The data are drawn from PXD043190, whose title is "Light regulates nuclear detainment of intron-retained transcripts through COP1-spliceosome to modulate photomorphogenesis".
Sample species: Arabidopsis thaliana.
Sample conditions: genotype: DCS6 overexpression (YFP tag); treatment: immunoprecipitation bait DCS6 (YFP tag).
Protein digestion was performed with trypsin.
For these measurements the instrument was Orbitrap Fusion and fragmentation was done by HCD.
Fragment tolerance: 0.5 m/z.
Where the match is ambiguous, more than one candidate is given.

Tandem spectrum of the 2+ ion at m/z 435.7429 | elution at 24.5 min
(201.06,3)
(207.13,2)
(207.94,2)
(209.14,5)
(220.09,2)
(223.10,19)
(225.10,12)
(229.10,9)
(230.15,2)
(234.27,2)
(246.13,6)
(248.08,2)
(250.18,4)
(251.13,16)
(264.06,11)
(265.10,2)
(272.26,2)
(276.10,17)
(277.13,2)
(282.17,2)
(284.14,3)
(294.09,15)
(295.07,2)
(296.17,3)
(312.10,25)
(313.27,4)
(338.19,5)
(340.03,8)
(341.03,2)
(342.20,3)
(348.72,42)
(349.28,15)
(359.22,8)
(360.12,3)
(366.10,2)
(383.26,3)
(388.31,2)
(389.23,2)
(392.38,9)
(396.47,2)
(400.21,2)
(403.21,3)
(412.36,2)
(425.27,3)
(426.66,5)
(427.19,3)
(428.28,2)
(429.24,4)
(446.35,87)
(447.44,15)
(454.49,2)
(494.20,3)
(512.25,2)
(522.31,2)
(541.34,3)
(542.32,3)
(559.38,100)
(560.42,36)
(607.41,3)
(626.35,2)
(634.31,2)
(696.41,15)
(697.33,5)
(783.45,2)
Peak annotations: 229.10 is y2-NH3, 246.13 is y2, 284.14 is a3, 294.09 is b3-H2O, 312.10 is b3, 342.20 is y3-NH3, 348.72 is y6²⁺ or b7²⁺, 359.22 is y3, 360.12 is y3 iso1, 392.38 is y7²⁺, 425.27 is b4, 429.24 is y4-NH3, 446.35 is y4, 447.44 is y4 iso1, 494.20 is b5-H2O, 512.25 is b5, 541.34 is y5-H2O, 542.32 is y5-NH3, 559.38 is y5, 560.42 is y5 iso1, 607.41 is b6-H2O, 696.41 is y6 or b7
Match: SSHLSLAR, probability 99%
PTMs: none
Elemental formula: C36H63N13O12
Calculated mass: 869.4719 Da
Mass error: -0.8 ppm
Matched intensity: 68%
Cleavages seen: 5 of 7
Precursor neutral mass: 869.471 Da
Residues whose order the peaks leave open: S2-H3, A7-R8